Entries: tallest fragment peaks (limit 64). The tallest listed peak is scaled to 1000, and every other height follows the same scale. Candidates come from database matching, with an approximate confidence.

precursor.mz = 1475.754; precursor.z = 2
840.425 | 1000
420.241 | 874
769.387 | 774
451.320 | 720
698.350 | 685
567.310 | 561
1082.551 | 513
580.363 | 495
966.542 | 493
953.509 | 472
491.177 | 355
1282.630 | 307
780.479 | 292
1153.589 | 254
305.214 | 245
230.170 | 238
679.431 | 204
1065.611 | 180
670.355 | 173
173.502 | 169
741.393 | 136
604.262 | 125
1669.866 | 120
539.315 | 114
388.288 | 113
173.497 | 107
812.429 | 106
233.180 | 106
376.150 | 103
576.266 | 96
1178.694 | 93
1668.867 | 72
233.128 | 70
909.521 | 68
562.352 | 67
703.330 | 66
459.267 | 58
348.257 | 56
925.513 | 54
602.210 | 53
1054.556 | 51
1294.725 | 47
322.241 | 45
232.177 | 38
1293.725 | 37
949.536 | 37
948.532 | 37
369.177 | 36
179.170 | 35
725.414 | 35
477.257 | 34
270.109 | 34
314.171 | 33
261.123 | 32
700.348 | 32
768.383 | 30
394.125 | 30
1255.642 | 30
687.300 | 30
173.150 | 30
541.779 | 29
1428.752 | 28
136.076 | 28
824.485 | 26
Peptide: [TMTpro]-DFMAALEAEPYDDIVGETVEK[TMTpro] (confidence 99%)
Chemical formula: C119[13C]14H206N24[15N]4O44S
Theoretical neutral mass: 2949.4815 Da
Cleavages seen: 18 of 20
Source protein: Microtubule-associated protein 4 (Map4, Q5M7W5)
Measured neutral mass: 2949.493 Da
Order not shown by the fragments: P10-D12
Marked peaks: immonium Y (136.076), internal-PY-CO (233.128), internal-PY (261.123), intact tag (305.214), internal-ALE (314.171), internal-PYD (376.150), internal-YDD (394.125), b1 (420.241), y1 (451.320), internal-PYDD (491.177), a2 (539.315), y2-H2O (562.352), b2 (567.310), y2 (580.363), internal-PYDDI (604.262), a3 (670.355), y3 (679.431), b3 (698.350), internal-PYDDIV (703.330), a4 (741.393), b4 (769.387), y4 (780.479), a5 (812.429), b5 (840.425), y5 (909.521), a6 (925.513), y6-H2O (948.532), y6-H2O iso1 (949.536), b6 (953.509), y6 (966.542), a7 (1054.556), y7 (1065.611), b7 (1082.551), b8 (1153.589), y8 (1178.694), b9 (1282.630), y9 (1293.725), y9 iso1 (1294.725), y12 (1668.867), y12 iso1 (1669.866)

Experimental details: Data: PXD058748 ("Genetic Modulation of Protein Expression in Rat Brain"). The sample material stems from Rattus norvegicus. Sample conditions: material: whole brain. Digestion of the proteins employed trypsin. Spectra from Orbitrap Fusion, fragmentation method HCD.